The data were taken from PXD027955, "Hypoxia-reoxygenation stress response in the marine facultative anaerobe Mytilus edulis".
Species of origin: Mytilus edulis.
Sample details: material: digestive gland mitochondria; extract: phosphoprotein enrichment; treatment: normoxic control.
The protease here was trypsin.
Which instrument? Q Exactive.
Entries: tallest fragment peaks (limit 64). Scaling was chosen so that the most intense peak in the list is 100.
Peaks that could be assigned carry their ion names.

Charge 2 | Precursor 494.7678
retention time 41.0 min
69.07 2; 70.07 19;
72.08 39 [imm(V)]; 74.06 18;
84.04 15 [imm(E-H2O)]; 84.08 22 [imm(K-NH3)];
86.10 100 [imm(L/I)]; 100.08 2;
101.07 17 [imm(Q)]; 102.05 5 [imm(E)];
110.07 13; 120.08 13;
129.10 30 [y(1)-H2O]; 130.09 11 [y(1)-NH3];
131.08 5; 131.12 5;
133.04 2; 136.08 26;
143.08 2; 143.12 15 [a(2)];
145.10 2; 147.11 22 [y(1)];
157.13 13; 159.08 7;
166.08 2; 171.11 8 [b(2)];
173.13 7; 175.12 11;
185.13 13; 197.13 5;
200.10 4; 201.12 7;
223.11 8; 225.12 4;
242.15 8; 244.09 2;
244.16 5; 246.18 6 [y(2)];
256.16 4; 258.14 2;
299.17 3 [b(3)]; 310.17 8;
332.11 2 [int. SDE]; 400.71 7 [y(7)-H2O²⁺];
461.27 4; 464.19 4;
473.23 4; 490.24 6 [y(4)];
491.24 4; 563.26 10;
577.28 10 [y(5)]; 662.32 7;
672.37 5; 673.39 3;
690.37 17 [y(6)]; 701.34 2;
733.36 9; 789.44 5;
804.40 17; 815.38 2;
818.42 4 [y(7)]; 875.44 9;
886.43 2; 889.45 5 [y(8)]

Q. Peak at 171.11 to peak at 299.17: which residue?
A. A difference of 128.06 is observed; it matches glutamine (Q), residue mass 128.06.

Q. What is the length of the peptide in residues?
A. Residue count: 9.

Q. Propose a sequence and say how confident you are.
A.
1. VAQLSDEVK (near certain, 99%)